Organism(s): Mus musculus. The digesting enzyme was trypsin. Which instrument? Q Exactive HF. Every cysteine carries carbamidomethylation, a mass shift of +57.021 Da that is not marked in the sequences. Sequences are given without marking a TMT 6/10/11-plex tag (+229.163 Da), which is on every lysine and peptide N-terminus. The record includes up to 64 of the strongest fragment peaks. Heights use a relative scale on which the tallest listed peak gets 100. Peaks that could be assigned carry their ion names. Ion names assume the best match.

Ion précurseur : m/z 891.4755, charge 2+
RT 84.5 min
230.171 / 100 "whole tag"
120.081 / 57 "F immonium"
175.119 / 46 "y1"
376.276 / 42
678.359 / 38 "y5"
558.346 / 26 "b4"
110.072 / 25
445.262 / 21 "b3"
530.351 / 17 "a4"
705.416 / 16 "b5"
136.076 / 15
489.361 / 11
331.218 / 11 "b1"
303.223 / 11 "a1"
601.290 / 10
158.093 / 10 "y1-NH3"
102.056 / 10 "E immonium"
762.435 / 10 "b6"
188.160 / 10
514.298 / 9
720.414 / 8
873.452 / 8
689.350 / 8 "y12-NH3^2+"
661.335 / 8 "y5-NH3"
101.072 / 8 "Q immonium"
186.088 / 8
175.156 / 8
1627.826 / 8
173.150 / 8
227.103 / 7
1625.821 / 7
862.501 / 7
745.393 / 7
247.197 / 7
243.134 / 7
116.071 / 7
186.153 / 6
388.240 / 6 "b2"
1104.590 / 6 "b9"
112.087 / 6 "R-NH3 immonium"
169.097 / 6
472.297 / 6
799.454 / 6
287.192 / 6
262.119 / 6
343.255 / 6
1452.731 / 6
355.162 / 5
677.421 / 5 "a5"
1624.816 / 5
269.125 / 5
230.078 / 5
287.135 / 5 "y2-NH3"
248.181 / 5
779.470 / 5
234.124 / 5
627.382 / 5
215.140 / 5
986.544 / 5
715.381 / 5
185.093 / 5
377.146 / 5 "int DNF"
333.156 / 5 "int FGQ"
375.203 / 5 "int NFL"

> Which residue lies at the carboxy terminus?
R (arginine).

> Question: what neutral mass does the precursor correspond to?
1780.936 Da [(m/z − 1.00728) × 2].

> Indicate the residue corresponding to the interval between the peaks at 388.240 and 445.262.
A gap of 57.022 fits glycine (G), residue mass 57.021.

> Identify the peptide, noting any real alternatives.
TGGLFGQVDNFLER (very high)

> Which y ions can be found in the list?
y1 and y5.

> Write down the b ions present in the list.
b1, b2, b3, b4, b5, b6 and b9.

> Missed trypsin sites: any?
Missed sites: 0.